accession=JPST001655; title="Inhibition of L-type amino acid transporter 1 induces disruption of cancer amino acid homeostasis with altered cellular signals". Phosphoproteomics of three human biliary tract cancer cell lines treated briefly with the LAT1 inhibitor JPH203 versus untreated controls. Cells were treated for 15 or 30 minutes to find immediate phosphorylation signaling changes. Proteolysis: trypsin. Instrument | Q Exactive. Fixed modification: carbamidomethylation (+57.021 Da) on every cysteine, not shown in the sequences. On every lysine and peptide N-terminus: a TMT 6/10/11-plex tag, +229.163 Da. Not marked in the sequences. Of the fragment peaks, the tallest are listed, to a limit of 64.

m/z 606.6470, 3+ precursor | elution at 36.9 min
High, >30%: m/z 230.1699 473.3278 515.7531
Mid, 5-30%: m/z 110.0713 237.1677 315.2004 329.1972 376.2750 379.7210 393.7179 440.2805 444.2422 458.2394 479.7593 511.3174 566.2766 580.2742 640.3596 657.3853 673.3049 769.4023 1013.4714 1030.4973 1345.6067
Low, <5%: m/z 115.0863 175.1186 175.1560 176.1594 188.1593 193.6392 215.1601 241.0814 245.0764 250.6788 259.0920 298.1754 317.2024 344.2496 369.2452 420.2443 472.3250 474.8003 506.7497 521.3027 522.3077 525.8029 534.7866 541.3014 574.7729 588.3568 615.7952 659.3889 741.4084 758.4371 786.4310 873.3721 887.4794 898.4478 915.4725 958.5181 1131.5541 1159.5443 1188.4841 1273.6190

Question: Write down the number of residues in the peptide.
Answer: The peptide has 12 residues.

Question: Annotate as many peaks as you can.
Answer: y1 +K (376.2750); y2 +P (473.3278); y2 2+ (237.1677); y3 +D (588.3568); y4 +A (659.3889); b1 2+ +R (193.6392); b4 +AAE (657.3853); b4 2+ (329.1972); b5 +E (786.4310); b5 2+ (393.7179); b6 +E (915.4725); b6 2+ (458.2394); b7 +D (1030.4973); b7 2+ (515.7531); b8 +E (1159.5443); b8 2+ (580.2742); b9 2+ +A (615.7952); b10 +D (1345.6067); b10 2+ (673.3049); b2-NH3 (440.2805); b3-NH3 (511.3174); b4-NH3 (640.3596); b5-NH3 (769.4023); b6-NH3 (898.4478); b7-NH3 (1013.4714); b7-H2O 2+ (506.7497); a5 (758.4371); a6 (887.4794); a8 (1131.5541); internal-EE-H2O (241.0814); internal-ED (245.0764); internal-EE (259.0920); intact tag (230.1699)

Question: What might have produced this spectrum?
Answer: RAAEEEDEADPK
Match probability: 99%

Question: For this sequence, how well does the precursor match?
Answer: theoretical_mz=606.6476; error=-0.9 ppm.

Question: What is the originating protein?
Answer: Parathymosin (PTMS, P20962), residues 81 to 92.

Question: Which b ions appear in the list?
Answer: b1, b4, b5, b6, b7, b8, b9 and b10.

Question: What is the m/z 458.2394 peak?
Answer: What appears at m/z 458.2394 is b6 2+, namely the first 6 residues (RAAEEE), charge 2+.